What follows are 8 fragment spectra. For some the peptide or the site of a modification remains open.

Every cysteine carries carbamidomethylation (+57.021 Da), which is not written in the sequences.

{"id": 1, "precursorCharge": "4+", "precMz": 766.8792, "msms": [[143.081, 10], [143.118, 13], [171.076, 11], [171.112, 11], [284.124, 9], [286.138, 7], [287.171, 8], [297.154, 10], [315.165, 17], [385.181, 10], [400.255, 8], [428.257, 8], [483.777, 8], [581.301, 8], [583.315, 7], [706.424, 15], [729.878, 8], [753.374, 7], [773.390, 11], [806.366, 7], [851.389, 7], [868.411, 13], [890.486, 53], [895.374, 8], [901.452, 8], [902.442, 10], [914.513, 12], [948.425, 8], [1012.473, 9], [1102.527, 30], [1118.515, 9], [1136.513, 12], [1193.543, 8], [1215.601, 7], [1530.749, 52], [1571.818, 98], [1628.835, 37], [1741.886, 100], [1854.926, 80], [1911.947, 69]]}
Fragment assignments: none made
Top hit: not identified

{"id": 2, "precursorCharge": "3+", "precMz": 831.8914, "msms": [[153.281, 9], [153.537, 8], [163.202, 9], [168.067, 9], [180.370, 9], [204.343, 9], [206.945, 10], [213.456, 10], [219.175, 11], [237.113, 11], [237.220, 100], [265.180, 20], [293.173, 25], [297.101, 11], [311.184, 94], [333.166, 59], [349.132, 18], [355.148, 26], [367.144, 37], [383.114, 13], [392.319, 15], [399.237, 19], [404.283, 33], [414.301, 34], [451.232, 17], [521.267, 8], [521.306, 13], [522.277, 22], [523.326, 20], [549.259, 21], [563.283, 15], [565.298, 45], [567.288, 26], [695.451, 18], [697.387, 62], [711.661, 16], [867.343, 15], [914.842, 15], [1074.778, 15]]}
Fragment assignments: none made
Top hit: unidentified

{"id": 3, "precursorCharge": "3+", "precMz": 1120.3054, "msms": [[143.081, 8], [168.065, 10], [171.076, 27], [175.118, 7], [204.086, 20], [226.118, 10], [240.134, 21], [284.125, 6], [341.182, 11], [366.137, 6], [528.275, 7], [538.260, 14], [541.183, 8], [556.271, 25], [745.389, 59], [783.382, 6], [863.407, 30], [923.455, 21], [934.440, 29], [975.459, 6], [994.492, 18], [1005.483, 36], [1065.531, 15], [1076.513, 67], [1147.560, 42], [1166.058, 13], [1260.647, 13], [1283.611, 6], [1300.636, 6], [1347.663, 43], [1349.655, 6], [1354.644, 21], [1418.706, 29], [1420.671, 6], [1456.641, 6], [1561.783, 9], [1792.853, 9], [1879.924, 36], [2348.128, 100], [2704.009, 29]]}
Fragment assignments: none made
Top hit: unassigned

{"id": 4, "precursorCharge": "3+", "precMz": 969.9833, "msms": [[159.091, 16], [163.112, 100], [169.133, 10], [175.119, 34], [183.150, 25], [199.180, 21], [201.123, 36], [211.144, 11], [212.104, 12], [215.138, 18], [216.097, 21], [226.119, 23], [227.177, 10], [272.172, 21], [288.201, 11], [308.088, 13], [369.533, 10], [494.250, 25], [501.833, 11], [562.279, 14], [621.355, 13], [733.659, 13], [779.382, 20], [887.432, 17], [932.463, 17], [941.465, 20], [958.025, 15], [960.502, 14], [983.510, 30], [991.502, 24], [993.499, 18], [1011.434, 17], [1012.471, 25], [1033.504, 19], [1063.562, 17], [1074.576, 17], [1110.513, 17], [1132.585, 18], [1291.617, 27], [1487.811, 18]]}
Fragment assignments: none made
Top hit: no reliable match

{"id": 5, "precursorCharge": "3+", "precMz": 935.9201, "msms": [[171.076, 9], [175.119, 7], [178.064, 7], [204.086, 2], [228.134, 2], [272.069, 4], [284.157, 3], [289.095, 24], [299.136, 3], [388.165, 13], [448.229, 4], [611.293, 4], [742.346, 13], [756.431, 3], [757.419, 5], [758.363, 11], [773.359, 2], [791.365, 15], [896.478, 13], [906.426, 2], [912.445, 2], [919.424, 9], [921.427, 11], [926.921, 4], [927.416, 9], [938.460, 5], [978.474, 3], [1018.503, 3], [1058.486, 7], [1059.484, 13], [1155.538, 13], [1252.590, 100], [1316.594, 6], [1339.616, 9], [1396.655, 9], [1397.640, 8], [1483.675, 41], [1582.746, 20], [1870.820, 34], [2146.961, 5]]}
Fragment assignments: none made
Top hit: not identified

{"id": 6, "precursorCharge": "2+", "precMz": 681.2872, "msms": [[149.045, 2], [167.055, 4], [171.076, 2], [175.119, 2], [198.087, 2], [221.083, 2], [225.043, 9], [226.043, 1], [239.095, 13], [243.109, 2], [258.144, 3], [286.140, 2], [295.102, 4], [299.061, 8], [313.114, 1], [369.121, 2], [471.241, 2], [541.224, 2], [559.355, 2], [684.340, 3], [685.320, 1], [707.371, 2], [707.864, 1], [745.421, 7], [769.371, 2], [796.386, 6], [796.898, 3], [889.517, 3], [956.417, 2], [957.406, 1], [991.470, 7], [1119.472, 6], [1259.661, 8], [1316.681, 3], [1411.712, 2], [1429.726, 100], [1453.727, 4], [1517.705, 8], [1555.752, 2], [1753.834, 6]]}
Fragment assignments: none made
Top hit: unknown

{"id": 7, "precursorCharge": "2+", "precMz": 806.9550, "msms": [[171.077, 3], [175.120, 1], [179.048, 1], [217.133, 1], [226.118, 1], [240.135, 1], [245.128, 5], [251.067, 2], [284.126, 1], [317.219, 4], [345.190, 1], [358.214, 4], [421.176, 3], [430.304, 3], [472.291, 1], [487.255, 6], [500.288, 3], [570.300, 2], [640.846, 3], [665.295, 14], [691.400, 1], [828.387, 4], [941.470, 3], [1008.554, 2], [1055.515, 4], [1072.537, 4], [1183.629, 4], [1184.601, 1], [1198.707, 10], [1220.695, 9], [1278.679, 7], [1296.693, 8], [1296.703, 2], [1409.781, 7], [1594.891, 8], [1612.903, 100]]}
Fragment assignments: 317.219 = y3, 430.304 = y4, 1296.693 = b12, 1409.781 = b13, 171.077 = b2-H2O, 1278.679 = b12-H2O, 1612.903 = prec
Top hit: TSQSLVVFPSHLLGK [about even, 40%]

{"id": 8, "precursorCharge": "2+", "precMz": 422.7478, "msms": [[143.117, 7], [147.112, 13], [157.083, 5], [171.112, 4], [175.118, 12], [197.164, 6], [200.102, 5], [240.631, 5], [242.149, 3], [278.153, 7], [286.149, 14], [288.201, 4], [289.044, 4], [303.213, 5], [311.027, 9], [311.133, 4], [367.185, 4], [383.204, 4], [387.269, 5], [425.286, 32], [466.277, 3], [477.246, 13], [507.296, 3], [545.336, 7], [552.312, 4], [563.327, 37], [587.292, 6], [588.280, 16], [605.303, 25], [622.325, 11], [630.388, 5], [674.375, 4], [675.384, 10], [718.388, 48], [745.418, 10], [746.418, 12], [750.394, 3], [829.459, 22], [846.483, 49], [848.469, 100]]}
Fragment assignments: 175.118 = y1, 303.213 = y2, 545.336 = y4, 674.375 = y5, 745.418 = y6, 171.112 = b2, 143.117 = a2
Top hit: VAELEKR [more likely than not, 75%]

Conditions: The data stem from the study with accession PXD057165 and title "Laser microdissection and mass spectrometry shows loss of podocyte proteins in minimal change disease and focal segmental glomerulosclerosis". In terms of species, the sample is from Homo sapiens. The digestion used trypsin. Source instrument: Q Exactive.